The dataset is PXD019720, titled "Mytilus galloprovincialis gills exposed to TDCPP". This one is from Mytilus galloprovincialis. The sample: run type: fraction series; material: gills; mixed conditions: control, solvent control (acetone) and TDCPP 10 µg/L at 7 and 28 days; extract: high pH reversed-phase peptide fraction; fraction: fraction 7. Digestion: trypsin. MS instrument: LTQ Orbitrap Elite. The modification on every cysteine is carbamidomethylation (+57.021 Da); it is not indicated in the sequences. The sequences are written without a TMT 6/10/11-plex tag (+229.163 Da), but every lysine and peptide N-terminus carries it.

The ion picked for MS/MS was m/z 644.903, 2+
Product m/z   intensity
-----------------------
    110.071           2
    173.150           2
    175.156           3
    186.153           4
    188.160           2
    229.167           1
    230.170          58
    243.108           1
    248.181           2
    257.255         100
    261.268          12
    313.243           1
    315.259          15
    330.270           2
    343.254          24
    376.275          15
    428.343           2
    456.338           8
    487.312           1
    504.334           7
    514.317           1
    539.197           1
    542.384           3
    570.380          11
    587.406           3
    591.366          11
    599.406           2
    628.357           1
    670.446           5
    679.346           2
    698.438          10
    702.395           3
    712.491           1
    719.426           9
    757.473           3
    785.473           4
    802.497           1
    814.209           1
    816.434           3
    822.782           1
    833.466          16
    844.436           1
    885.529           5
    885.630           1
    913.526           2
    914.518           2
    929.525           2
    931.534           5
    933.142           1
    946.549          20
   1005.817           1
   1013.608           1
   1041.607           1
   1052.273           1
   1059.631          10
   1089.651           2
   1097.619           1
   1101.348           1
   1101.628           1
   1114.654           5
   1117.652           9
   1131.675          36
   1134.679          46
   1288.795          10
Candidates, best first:
* LLNQSQK (possible, 40%)
* LLNQQSK (unlikely, 15%)
* LINQQSK (unlikely, 15%)
Ion assignments, assuming the first:
- 230.170: cleaved tag
- 343.254: b1
- 946.549: y6
- 833.466: y5
- 315.259: a1
- 376.275: y1
- 591.366: y3
- 570.380: b3
- 698.438: b4
- 1288.795: precursor
- 719.426: y4
- 456.338: b2
- 504.334: y2
- 885.529: a6
- 670.446: a4
- 785.473: b5
- 816.434: y5-NH3
- 757.473: a5
- 702.395: y4-NH3
- 542.384: a3
- 913.526: b6
- 428.343: a2
- 929.525: y6-NH3
- 487.312: y2-NH3